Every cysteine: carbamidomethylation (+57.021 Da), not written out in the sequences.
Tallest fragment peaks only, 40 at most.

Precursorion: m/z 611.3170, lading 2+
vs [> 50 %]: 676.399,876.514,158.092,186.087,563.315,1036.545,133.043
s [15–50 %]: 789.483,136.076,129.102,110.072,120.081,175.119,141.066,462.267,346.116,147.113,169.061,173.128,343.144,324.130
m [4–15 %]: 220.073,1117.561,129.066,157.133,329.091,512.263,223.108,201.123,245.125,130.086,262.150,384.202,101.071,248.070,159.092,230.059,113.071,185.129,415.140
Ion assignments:
175.12	y1
262.15	y2
462.27	y4
563.32	y5
676.40	y6
789.48	y7
876.51	y8
1036.55	y9
186.09	b2
346.12	b3
245.13	y2-NH3
169.06	b2-NH3
329.09	b3-NH3
415.14	b4-H2O
158.09	a2
173.13	internal SI-CO
201.12	internal SI
220.07	internal CS-CO
230.06	internal CS-H2O
248.07	internal CS
133.04	imm(C(cam))
Top hit: NACSILTSISR
Confidence in the match: 0.99
Chemical formula: C49H88N16O18S; Calculated monoisotopic mass: 1220.6183 Da; Error: +0.9 ppm; From protein: Uridine nucleosidase Urh1 (NCU02055, Q7SDE3); Protein positions: 54-64; Organism: Neurospora crassa; Neutral mass: 1220.619 Da; Residues whose order the peaks leave open: N1-A2, S8-I9

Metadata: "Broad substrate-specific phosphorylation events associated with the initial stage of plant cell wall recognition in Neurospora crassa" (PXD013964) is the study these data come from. Derived from Neurospora crassa. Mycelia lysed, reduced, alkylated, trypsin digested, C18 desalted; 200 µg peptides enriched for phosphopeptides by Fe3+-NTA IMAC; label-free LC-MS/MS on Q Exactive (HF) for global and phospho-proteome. The proteins underwent trypsin digestion.